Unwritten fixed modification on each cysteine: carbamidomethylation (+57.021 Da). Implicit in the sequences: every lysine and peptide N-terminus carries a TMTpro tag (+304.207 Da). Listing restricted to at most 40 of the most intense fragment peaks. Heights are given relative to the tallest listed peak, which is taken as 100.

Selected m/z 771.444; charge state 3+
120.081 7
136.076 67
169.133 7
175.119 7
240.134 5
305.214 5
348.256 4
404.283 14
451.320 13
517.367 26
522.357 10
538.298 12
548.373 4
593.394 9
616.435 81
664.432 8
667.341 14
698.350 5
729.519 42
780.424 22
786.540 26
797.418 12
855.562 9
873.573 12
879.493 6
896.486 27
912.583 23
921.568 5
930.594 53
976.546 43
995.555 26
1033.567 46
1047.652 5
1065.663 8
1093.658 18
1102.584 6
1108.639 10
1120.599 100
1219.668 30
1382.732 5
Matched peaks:
- imm(Y), 136.076
- y1, 175.119
- intact tag, 305.214
- b1, 404.283
- b2, 517.367
- y4, 538.298
- b3, 616.435
- y5, 667.341
- b4, 729.519
- y6, 780.424
- b5, 786.540
- b6-H2O, 855.562
- b6, 873.573
- y7, 879.493
- b7-H2O, 912.583
- b7, 930.594
- y8, 976.546
- y9, 1033.567
- a8, 1065.663
- b8, 1093.658
- y10-H2O, 1102.584
- y10, 1120.599
- y11, 1219.668
- y12, 1382.732
Leading candidate: VLVLGSGYVSGPVLEYLSR
Certainty: almost certain, 99%
Modifications: only the fixed ones
Formula: C101[13C]7H175N23[15N]2O30
Theoretical neutral mass: 2311.3112 Da
Matched intensity: 81%
Neutral mass: 2311.310 Da
Residues whose order the peaks leave open: Y16-S18

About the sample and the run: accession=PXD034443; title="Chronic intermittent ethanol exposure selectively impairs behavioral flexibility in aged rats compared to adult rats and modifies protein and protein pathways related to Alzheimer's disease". Derived from Rattus norvegicus. Recorded for this sample: material: hippocampus; time: aged (70 weeks old at start); tmt mix: ethanol gavage and water gavage rats; fraction: 21. Cleavage enzyme: trypsin. These spectra were measured on Q Exactive HF.